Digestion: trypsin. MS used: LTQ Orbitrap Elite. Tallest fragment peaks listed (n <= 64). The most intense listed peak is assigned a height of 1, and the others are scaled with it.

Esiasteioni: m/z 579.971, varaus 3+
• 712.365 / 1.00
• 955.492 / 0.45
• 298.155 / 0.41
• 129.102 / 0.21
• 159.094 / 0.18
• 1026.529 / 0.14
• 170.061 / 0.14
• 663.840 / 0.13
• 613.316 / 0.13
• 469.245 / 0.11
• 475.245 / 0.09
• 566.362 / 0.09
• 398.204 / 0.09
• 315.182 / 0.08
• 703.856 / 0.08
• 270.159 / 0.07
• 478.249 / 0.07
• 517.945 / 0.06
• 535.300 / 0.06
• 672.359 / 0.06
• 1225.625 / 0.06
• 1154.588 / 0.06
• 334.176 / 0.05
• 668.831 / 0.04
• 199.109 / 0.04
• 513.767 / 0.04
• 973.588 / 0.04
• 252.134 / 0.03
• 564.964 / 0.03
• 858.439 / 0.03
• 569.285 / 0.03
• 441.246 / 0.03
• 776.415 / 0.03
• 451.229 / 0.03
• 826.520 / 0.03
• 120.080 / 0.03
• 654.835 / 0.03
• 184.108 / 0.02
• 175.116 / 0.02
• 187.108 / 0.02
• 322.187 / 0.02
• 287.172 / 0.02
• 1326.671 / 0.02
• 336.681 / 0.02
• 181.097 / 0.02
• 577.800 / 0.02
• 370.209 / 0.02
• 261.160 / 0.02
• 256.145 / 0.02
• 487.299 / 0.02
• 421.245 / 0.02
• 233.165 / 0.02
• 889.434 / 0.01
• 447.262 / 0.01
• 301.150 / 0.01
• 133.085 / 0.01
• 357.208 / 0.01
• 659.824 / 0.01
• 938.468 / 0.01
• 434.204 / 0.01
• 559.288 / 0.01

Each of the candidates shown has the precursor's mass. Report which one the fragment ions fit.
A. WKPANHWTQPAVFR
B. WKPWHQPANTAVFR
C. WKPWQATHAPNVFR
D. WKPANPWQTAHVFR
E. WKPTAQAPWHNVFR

Chosen: E (WKPTAQAPWHNVFR).

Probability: 0.99
Peak assignments: 322.187 is y2, 535.300 is y4, 672.359 is y5, 336.681 is y5^2, 858.439 is y6, 955.492 is y7, 478.249 is y7^2, 1026.529 is y8, 513.767 is y8^2, 1154.588 is y9, 577.800 is y9^2, 1225.625 is y10, 613.316 is y10^2, 1326.671 is y11, 663.840 is y11^2, 475.245 is y12^3, 776.415 is y13^2, 517.945 is y13^3, 315.182 is b2, 938.468 is y7-NH3, 569.285 is y9-NH3^2, 654.835 is y11-H2O^2, 703.856 is y12-NH3^2, 298.155 is b2-NH3, 181.097 is PT-H2O internal, 199.109 is PT internal, 301.150 is TAQ internal, 398.204 is PTAQ internal, 120.080 is imm(F), 159.094 is imm(W)